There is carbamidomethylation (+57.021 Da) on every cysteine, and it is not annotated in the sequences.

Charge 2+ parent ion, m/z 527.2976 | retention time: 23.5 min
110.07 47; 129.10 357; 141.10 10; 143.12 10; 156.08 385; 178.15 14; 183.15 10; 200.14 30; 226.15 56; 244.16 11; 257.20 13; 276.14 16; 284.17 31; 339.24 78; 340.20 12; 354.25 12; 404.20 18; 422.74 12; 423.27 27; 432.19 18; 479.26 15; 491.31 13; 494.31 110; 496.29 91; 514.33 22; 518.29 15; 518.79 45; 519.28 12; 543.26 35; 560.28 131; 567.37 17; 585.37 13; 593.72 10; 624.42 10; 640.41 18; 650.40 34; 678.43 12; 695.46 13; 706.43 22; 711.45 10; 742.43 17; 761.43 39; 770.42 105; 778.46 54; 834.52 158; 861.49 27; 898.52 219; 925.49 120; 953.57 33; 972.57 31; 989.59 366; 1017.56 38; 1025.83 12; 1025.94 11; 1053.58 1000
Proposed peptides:
* KM(ox)QGVPLKH (confidence 99%)
Formula: C46H80N14O12S
Theoretical neutral mass: 1052.5801 Da
Error: +0.5 ppm
Intensity explained: 70%
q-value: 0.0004
Protein: DNA-binding protein SATB1 (SATB1, Q01826)
Protein positions: 51-59
Measured neutral mass: 1052.581 Da
Assignments: 156.08 -> y1, 284.17 -> y2, 494.31 -> y4, 650.40 -> y6, 778.46 -> y7, 925.49 -> y8, 276.14 -> b2, 404.20 -> b3, 560.28 -> b5, 770.42 -> b7, 898.52 -> b8, 761.43 -> y7-NH3, 861.49 -> y8-CH4SO, 340.20 -> b3-CH4SO, 496.29 -> b5-CH4SO, 543.26 -> b5-NH3, 706.43 -> b7-CH4SO, 834.52 -> b8-CH4SO, 742.43 -> a7, 518.29 -> precursor-H2O++, 518.79 -> precursor-NH3++, 1053.58 -> precursor, 339.24 -> internal PLK, 432.19 -> internal M(ox)QGV, 110.07 -> immonium H

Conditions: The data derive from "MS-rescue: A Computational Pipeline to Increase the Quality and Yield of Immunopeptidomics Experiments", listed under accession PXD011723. Material from Homo sapiens was analysed. No protease was used to prepare these peptides. Acquired on Orbitrap Fusion Lumos.